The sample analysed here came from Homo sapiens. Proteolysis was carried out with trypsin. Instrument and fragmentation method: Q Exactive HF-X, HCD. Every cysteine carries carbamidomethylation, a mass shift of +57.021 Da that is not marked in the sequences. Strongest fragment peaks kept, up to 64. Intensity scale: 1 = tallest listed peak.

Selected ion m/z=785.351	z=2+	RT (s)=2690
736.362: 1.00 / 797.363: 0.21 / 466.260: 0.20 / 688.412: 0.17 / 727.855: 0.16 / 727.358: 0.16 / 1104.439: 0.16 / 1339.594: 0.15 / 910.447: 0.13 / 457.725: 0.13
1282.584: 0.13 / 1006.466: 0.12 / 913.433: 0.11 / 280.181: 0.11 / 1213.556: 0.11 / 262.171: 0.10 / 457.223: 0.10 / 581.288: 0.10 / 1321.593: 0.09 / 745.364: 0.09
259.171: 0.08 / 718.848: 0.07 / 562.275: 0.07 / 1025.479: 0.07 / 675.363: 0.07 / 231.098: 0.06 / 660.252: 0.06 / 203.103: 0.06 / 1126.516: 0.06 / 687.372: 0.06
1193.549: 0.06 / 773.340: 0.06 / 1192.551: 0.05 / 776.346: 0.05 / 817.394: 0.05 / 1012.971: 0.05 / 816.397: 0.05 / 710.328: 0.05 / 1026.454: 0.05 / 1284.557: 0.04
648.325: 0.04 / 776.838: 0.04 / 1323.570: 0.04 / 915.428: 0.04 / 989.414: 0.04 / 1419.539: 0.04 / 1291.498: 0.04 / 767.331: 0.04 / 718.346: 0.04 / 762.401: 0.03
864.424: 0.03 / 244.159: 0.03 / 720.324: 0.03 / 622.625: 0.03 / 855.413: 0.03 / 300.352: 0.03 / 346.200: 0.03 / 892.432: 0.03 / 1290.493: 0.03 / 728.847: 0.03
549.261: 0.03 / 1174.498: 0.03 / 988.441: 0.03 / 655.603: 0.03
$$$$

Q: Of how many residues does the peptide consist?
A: It contains 13 residues.

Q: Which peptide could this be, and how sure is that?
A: K(+4.03)GS(+79.97)STDISEDWEK(+4.03)
Reliability: probable
Close rivals: K(+4.03)GSS(+79.97)TDISEDWEK(+4.03) [unlikely]

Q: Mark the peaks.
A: {"259.17": "b3-H3PO4", "262.17": "y2-H2O", "280.18": "y2", "346.20": "b4-H3PO4", "466.26": "y3", "562.28": "b6-H3PO4", "581.29": "y4", "660.25": "b6", "675.36": "b7-H3PO4", "710.33": "y5", "736.36": "parent-H3PO4++", "762.40": "b8-H3PO4", "773.34": "b7", "776.35": "parent-H2O++", "776.84": "parent-NH3++", "797.36": "y6", "892.43": "y7-H2O", "910.45": "y7", "989.41": "b9", "1006.47": "b10-H3PO4", "1025.48": "y8", "1104.44": "b10", "1126.52": "y9", "1192.55": "b11-H3PO4", "1193.55": "b11-H3PO4 iso1", "1213.56": "y10", "1282.58": "y11-H3PO4", "1321.59": "b12-H3PO4", "1339.59": "y12-H3PO4"}

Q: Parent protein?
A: BSD domain-containing protein 1 (BSDC1, Q9NW68), residues 385 to 397.

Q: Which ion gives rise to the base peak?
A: m/z 736.362 corresponds to parent-H3PO4++, i.e. the whole peptide after loss of phosphoric acid.

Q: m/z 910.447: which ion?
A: What appears at m/z 910.447 is y7, namely the last 7 residues (ISEDWEK), charge 1+.

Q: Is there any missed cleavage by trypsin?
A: Count: 0.